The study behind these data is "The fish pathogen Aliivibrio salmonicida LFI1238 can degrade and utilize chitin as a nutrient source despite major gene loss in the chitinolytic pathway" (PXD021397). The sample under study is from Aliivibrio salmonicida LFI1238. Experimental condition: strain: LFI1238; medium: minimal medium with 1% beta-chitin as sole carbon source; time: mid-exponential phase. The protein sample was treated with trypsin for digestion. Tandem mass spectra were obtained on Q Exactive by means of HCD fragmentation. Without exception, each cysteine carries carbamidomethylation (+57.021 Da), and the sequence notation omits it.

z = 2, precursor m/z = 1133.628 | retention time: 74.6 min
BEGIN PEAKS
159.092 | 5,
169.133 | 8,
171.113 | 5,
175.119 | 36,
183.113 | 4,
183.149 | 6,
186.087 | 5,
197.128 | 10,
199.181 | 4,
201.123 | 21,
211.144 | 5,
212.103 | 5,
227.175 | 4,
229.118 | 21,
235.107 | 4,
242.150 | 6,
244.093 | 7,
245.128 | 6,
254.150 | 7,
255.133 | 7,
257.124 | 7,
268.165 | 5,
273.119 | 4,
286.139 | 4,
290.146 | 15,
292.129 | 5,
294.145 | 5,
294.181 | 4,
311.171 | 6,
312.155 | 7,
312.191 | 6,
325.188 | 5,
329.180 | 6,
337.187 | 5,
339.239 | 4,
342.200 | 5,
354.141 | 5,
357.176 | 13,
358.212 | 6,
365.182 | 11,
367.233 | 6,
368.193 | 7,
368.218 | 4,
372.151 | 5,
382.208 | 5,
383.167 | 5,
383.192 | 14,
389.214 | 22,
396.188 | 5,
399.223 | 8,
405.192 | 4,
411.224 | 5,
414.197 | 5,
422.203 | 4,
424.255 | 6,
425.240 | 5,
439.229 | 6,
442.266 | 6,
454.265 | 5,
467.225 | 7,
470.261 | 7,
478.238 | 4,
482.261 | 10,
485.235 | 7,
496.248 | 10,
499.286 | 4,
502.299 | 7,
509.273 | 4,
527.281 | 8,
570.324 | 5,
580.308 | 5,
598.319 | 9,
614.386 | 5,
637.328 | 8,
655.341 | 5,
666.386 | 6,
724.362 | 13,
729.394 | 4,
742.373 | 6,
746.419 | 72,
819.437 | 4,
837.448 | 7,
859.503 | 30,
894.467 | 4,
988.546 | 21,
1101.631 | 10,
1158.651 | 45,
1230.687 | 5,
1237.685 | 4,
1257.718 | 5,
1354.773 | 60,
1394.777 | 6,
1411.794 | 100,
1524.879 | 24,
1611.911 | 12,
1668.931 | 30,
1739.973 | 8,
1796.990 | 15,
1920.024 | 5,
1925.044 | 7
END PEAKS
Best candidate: DLIGAGAGSLGPVGLELPFIVDR [0.99]
Molecular formula: C103H168N26O31
Monoisotopic mass: 2265.2369 Da
Explained intensity: 75%
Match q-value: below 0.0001
Source protein: Proline--tRNA ligase (proS, B6EHZ8)
Residues: 329-351
Organism: Aliivibrio salmonicida
Neutral mass: 2265.241 Da
Order not shown by the fragments: D1-L2, P18-F19
Fragment matches: 169.13 -> int PV-CO, 171.11 -> int IG, 175.12 -> y1, 183.15 -> int LP-CO, 186.09 -> int GAG, 197.13 -> int PV, 199.18 -> int LI-CO, 201.12 -> a2, 211.14 -> int LP, 227.18 -> int LI, 229.12 -> b2, 242.15 -> int IGA, 245.13 -> int PF, 254.15 -> int GPV, 257.12 -> int GAGA, 268.17 -> int LGP, 273.12 -> y2-NH3, 290.15 -> y2, 311.17 -> int GPVG, 329.18 -> int AGSL, 342.20 -> b3, 358.21 -> int LPF, 367.23 -> int LGPV, 389.21 -> y3, 399.22 -> b4, 442.27 -> a5, 470.26 -> b5, 499.29 -> a6, 502.30 -> y4, 509.27 -> b6-H2O, 527.28 -> b6, 570.32 -> a7, 580.31 -> b7-H2O, 598.32 -> b7, 637.33 -> b8-H2O, 655.34 -> b8, 724.36 -> b9-H2O, 729.39 -> y6-NH3, 742.37 -> b9, 746.42 -> y6, 837.45 -> b10-H2O, 859.50 -> y7, 894.47 -> b11-H2O, 988.55 -> y8, 1101.63 -> y9, 1158.65 -> y10, 1257.72 -> y11, 1354.77 -> y12, 1394.78 -> y13-NH3, 1411.79 -> y13, 1524.88 -> y14, 1611.91 -> y15, 1668.93 -> y16, 1739.97 -> y17, 1796.99 -> y18, 1925.04 -> y20